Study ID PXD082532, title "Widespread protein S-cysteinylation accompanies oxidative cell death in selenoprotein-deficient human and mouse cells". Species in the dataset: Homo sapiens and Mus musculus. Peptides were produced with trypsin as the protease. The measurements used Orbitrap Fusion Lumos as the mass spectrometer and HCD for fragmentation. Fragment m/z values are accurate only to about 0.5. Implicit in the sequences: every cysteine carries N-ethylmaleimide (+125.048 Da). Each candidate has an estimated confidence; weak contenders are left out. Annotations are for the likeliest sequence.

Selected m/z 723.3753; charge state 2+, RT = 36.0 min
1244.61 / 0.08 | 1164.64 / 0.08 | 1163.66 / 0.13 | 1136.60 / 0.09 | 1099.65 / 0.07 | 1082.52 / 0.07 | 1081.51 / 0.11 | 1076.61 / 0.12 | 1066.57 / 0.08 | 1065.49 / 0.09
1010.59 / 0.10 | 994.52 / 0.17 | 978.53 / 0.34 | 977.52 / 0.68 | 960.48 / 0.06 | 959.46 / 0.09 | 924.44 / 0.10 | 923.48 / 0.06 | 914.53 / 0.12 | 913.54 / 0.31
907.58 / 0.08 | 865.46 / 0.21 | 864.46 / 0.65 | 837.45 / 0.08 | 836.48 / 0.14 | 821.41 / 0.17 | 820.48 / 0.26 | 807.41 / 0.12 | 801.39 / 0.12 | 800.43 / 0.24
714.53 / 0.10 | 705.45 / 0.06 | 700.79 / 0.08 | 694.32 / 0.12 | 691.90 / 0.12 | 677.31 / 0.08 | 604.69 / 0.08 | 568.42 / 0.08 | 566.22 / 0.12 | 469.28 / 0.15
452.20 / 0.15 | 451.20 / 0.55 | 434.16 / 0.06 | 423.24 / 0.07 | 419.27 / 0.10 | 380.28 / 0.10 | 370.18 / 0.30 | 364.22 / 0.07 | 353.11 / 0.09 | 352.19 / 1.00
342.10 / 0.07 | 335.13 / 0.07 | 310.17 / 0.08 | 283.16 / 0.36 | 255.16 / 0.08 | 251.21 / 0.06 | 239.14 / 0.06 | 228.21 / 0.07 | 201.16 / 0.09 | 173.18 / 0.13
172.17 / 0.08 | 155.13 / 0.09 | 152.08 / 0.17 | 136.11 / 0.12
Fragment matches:
* 419.27 = y4
* 566.22 = y5 +M[Oxidation]
* 694.32 = y6 +Q
* 807.41 = y7 +L
* 864.46 = y8 +G
* 977.52 = y9 +I
* 1076.61 = y10 +V
* 1163.66 = y11 +S
* 155.13 = b2 +[Delta:H(2)C(2)]-AG
* 283.16 = b3 +Q
* 370.18 = b4 +S
* 469.28 = b5 +V
* 677.31 = y6-NH3
* 959.46 = y9-H2O
* 352.19 = b4-H2O
* 451.20 = b5-H2O
* 1010.59 = b10-NH3
* 255.16 = a3
* 342.10 = a4
* 714.53 = precursor-H2O 2+
* 865.46 = y8 isotope
* 978.53 = y9 isotope
* 1164.64 = y11 isotope
Peptide call: [Delta:H(2)C(2)]-AGQSVIGLQM[Oxidation]GTNK
Confidence: 0.90
Bonds covered: 9 of 13
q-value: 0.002
Measured neutral mass: 1444.736 Da
Residues whose order the peaks leave open: A1-G2, G11-K14